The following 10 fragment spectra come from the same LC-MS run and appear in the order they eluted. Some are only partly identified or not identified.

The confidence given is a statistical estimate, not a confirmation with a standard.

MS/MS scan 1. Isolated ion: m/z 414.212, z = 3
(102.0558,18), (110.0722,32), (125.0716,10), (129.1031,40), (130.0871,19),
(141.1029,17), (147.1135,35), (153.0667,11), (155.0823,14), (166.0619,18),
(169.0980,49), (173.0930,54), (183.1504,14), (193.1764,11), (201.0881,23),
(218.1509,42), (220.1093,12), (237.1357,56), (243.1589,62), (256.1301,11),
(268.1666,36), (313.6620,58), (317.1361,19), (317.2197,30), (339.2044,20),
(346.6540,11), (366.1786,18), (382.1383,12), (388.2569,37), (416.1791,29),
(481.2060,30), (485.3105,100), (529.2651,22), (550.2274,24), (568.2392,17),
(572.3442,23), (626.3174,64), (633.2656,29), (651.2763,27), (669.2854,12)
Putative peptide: VHEDSTSPAVAK
Confidence: 99%
Runners-up: none close
Explained peaks: Imm-E = 102.0558; Imm-H = 110.0722; y_1-H2O = 129.1031; y_1-NH3 = 130.0871; PA-CO internal = 141.1029; y_1 = 147.1135; PA internal = 169.0980; y_2 = 218.1509; b_2 = 237.1357; y_5(2+) = 243.1589; SPA internal = 256.1301; PAV internal = 268.1666; y_3 = 317.2197; PAVA internal = 339.2044; b_3 = 366.1786; HED internal = 382.1383; y_4 = 388.2569; b_4 = 481.2060; y_5 = 485.3105; b_5-H2O = 550.2274; b_5 = 568.2392; y_6 = 572.3442; b_6-H2O = 651.2763; b_6 = 669.2854

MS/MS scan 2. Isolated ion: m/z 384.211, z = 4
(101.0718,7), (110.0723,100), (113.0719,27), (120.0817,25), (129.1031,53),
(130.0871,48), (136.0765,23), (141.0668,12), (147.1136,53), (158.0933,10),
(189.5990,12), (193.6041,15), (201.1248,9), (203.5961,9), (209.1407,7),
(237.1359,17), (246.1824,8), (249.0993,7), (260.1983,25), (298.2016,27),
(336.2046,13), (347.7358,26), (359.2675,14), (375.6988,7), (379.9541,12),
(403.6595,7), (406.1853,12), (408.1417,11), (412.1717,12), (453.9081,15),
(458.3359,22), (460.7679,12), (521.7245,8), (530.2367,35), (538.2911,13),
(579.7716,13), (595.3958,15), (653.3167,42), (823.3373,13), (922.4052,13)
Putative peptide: RQ(deam)HSSQDVHVVLK
Confidence: 70%
Runners-up: RQHSSQ(deam)DVHVVLK - 20%; R(cit)QHSSQDVHVVLK - 10%
Explained peaks for the first candidate: Imm-Q = 101.0718; Imm-H = 110.0723; y_1-H2O = 129.1031; y_1-NH3 = 130.0871; y_1 = 147.1136; b_3-NH3(2+) = 203.5961; VH-CO internal = 209.1407; VH internal = 237.1359; y_2 = 260.1983; y_5(2+) = 298.2016; VHV internal = 336.2046; y_6(2+) = 347.7358; y_3 = 359.2675; p-NH3(4+) = 379.9541; b_3-NH3 = 406.1853; b_7-NH3(2+) = 412.1717; y_4 = 458.3359; y_8-NH3(2+) = 460.7679; b_9-NH3(2+) = 530.2367; b_10-NH3(2+) = 579.7716; y_5 = 595.3958; b_7-NH3 = 823.3373; b_8-NH3 = 922.4052

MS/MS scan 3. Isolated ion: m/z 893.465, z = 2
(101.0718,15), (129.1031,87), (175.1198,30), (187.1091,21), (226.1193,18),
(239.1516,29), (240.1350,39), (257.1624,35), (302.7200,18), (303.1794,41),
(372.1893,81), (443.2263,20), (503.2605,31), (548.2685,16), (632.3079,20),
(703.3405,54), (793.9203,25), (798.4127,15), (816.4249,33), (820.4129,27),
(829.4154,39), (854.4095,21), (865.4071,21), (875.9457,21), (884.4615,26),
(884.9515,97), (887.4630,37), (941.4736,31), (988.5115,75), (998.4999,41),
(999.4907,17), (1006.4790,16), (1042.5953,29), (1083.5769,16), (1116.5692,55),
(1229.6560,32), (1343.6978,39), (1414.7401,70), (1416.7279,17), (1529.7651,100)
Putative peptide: KQN(deam)ANLQTAIAEAEQR
Confidence: 99%
Runners-up: none close
Explained peaks: Imm-Q = 101.0718; y_1 = 175.1198; b_2-H2O = 239.1516; b_2-NH3 = 240.1350; b_2 = 257.1624; y_2 = 303.1794; b_3 = 372.1893; b_4 = 443.2263; y_4 = 503.2605; y_5 = 632.3079; y_6 = 703.3405; b_7 = 798.4127; y_7 = 816.4249; y_15-H2O(2+) = 820.4129; y_15(2+) = 829.4154; p-H2O(2+) = 884.4615; p-NH3(2+) = 884.9515; y_8 = 887.4630; y_9 = 988.5115; b_10 = 1083.5769; y_10 = 1116.5692; y_11 = 1229.6560; y_12 = 1343.6978; y_13 = 1414.7401; y_14 = 1529.7651

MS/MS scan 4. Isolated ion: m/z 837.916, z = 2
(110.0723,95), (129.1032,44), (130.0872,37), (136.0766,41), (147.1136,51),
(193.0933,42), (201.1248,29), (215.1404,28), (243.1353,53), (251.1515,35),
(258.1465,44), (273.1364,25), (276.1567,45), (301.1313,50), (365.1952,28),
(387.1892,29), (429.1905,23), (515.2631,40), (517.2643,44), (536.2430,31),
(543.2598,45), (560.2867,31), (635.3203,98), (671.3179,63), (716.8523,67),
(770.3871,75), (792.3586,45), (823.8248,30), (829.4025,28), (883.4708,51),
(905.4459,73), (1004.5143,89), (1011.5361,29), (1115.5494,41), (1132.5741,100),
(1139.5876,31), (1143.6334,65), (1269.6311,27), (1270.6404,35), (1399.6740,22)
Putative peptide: LEYHQVIQQMEQ(deam)K
Confidence: 99%
Runners-up: none close
Explained peaks: Imm-H = 110.0723; y_1-H2O = 129.1032; y_1-NH3 = 130.0872; Imm-Y = 136.0766; y_1 = 147.1136; a_2 = 215.1404; b_2 = 243.1353; y_2-H2O = 258.1465; YH-CO internal = 273.1364; y_2 = 276.1567; YH internal = 301.1313; HQV internal = 365.1952; y_3-H2O = 387.1892; YHQ internal = 429.1905; a_4 = 515.2631; y_4 = 536.2430; b_4 = 543.2598; y_10(2+) = 635.3203; b_5 = 671.3179; y_11(2+) = 716.8523; b_6 = 770.3871; y_6 = 792.3586; p-NH3(2+) = 829.4025; b_7 = 883.4708; y_7 = 905.4459; y_8 = 1004.5143; b_8 = 1011.5361; y_9-NH3 = 1115.5494; y_9 = 1132.5741; b_9 = 1139.5876; y_10 = 1269.6311; b_10 = 1270.6404; b_11 = 1399.6740

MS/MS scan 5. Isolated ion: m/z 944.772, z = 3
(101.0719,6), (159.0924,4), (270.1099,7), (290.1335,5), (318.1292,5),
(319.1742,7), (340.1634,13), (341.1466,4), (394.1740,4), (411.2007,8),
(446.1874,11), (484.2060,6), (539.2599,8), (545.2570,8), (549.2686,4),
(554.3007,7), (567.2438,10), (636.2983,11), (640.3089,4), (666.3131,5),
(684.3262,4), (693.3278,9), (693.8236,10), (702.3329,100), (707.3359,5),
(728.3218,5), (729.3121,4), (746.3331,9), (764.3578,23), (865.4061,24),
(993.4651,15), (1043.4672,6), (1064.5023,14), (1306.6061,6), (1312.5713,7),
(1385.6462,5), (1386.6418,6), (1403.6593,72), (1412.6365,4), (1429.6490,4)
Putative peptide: WMQVSNPEAGETVPGGQAQTGASTESGR
Confidence: 99%
Runners-up: none close
Explained peaks: Imm-Q = 101.0719; Imm-W = 159.0924; a_2 = 290.1335; b_2 = 318.1292; y_3 = 319.1742; PGGQ internal = 340.1634; NPE internal = 341.1466; PGGQA internal = 411.2007; b_3 = 446.1874; PEAGE internal = 484.2060; PGGQAQ internal = 539.2599; b_4 = 545.2570; y_5 = 549.2686; y_6 = 636.2983; y_15-H2O(2+) = 693.3278; y_15-NH3(2+) = 693.8236; y_15(2+) = 702.3329; y_7 = 707.3359; b_6-H2O = 728.3218; b_6-NH3 = 729.3121; b_6 = 746.3331; y_8 = 764.3578; y_9 = 865.4061; y_10 = 993.4651; b_9 = 1043.4672; y_11 = 1064.5023; y_14 = 1306.6061; b_12-H2O = 1312.5713; y_15-H2O = 1385.6462; y_15-NH3 = 1386.6418; y_15 = 1403.6593; b_13 = 1429.6490

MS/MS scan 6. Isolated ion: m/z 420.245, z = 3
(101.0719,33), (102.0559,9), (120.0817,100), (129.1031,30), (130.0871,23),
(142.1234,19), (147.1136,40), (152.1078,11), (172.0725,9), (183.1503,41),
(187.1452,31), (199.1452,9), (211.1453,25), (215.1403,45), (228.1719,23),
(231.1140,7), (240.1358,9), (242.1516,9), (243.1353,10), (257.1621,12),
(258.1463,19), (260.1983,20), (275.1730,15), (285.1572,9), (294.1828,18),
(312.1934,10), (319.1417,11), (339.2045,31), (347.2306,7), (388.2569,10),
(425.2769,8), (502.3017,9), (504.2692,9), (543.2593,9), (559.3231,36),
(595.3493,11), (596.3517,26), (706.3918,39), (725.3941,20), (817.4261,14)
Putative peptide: LTPLQFGNLQK
Confidence: 99%
Runners-up: none close
Explained peaks: Imm-Q = 101.0719; Imm-F = 120.0817; y_1-H2O = 129.1031; y_1-NH3 = 130.0871; y_1 = 147.1136; GN internal = 172.0725; PL-CO internal = 183.1503; a_2 = 187.1452; PL internal = 211.1453; b_2 = 215.1403; LQ internal = 242.1516; y_2-H2O = 257.1621; y_2-NH3 = 258.1463; y_2 = 275.1730; GNL internal = 285.1572; b_3-H2O = 294.1828; b_3 = 312.1934; FGN internal = 319.1417; PLQ internal = 339.2045; y_3 = 388.2569; b_4 = 425.2769; y_4 = 502.3017; y_5 = 559.3231; y_6 = 706.3918; y_7-NH3 = 817.4261

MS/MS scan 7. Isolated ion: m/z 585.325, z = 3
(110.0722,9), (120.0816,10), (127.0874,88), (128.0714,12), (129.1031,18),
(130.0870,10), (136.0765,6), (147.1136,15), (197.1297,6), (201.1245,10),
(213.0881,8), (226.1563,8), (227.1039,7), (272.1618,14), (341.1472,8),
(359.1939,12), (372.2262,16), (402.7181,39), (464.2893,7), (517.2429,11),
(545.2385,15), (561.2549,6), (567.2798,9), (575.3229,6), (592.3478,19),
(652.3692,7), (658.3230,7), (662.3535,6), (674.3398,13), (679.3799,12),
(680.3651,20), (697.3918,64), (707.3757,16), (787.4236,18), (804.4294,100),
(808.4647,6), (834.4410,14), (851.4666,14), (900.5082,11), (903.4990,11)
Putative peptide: VPEPGSIK(carb)VPDQGFIK
Confidence: 90%
Runners-up: (carb)-VPEPGSIKVPDQGFIK - 5%
Explained peaks for the first candidate: Imm-F = 120.0816; y_1-H2O = 129.1031; y_1-NH3 = 130.0870; y_1 = 147.1136; b_2 = 197.1297; SI internal = 201.1245; PD internal = 213.0881; PE internal = 227.1039; PDQ internal = 341.1472; SIK(carb) internal = 372.2262; y_7(2+) = 402.7181; y_4 = 464.2893; PDQGF internal = 545.2385; b_6 = 567.2798; y_5-NH3 = 575.3229; y_5 = 592.3478; a_7 = 652.3692; PDQGFI internal = 658.3230; b_7-H2O = 662.3535; b_7 = 680.3651; y_6 = 707.3757; y_7 = 804.4294; b_8-NH3 = 834.4410; b_8 = 851.4666; y_8 = 903.4990

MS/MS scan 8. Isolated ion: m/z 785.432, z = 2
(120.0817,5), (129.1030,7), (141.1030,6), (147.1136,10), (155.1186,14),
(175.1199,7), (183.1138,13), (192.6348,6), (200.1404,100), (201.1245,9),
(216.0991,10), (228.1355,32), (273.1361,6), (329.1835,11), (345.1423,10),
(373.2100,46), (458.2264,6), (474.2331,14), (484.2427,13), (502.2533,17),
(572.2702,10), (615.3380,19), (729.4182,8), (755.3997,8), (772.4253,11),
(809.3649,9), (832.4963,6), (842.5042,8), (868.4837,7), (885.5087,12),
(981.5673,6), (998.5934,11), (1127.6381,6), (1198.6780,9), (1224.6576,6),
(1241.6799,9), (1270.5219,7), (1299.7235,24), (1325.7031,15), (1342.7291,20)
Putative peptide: NITNELLR(cit)IEPEK
Confidence: 99%
Runners-up: none close
Explained peaks: y_1-H2O = 129.1030; y_1 = 147.1136; a_2 = 200.1404; TN internal = 216.0991; b_2 = 228.1355; b_3 = 329.1835; TNE internal = 345.1423; y_3 = 373.2100; ITNE internal = 458.2264; y_4-H2O = 484.2427; y_4 = 502.2533; b_5 = 572.2702; y_5 = 615.3380; y_6-NH3 = 755.3997; y_6 = 772.4253; y_7-NH3 = 868.4837; y_7 = 885.5087; y_8-NH3 = 981.5673; y_8 = 998.5934; y_9 = 1127.6381; y_10-NH3 = 1224.6576; y_10 = 1241.6799; y_11-NH3 = 1325.7031; y_11 = 1342.7291

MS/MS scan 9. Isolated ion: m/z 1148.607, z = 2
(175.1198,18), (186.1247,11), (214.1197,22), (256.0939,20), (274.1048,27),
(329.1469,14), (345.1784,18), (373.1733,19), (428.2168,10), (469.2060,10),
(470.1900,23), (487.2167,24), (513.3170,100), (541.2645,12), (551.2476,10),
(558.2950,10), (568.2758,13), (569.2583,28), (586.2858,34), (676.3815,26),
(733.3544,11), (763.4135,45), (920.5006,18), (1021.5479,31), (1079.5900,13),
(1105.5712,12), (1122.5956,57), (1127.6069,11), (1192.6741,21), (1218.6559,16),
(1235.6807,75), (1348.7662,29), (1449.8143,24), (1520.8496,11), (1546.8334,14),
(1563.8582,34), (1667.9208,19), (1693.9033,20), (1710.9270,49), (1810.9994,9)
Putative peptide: GTDVNVFNTILTTR(cit)SYPQLR
Confidence: 99%
Runners-up: none close
Explained peaks: y_1 = 175.1198; VN-CO internal = 186.1247; VN internal = 214.1197; b_3-H2O = 256.0939; b_3 = 274.1048; DVN internal = 329.1469; a_4 = 345.1784; b_4 = 373.1733; DVNV internal = 428.2168; b_5-H2O = 469.2060; b_5-NH3 = 470.1900; b_5 = 487.2167; y_4 = 513.3170; a_6 = 558.2950; b_6-H2O = 568.2758; b_6-NH3 = 569.2583; b_6 = 586.2858; y_5 = 676.3815; b_7 = 733.3544; y_6 = 763.4135; y_7 = 920.5006; y_8 = 1021.5479; y_9-NH3 = 1105.5712; y_9 = 1122.5956; y_10-NH3 = 1218.6559; y_10 = 1235.6807; y_11 = 1348.7662; y_12 = 1449.8143; y_13-NH3 = 1546.8334; y_13 = 1563.8582; y_14-NH3 = 1693.9033; y_14 = 1710.9270

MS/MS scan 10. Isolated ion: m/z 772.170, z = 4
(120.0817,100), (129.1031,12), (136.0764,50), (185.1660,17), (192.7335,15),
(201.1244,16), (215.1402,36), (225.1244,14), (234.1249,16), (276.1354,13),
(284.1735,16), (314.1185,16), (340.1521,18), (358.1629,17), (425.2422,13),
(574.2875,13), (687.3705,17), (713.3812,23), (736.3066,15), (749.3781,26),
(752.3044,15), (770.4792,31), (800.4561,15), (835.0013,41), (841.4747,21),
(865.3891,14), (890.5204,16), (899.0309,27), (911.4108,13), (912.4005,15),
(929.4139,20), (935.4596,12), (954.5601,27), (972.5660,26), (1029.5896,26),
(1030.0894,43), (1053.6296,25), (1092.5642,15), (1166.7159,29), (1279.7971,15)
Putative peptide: ELDINTDGAVNFQEFLILVIKMGVAAHK
Confidence: 99%
Runners-up: none close
Explained peaks: Imm-F = 120.0817; y_1-H2O = 129.1031; a_2 = 215.1402; b_2-H2O = 225.1244; FQ internal = 276.1354; y_2 = 284.1735; b_3-H2O = 340.1521; b_3 = 358.1629; y_7 = 713.3812; y_14(2+) = 770.4792; y_15(2+) = 835.0013; y_8 = 841.4747; y_16-NH3(2+) = 890.5204; y_16(2+) = 899.0309; b_9-H2O = 911.4108; b_9-NH3 = 912.4005; y_9 = 954.5601; y_17(2+) = 972.5660; y_18(2+) = 1029.5896; y_18(2+) 13C = 1030.0894; y_10 = 1053.6296; y_11 = 1166.7159; y_12 = 1279.7971

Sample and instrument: The sample analysed here came from Homo sapiens. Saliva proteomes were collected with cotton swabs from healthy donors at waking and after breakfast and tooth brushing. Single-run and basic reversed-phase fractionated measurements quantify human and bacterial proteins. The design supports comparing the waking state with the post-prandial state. Sample details: material: saliva; clinical group: healthy. Peptides were produced with trypsin as the protease. Fragmentation: HCD.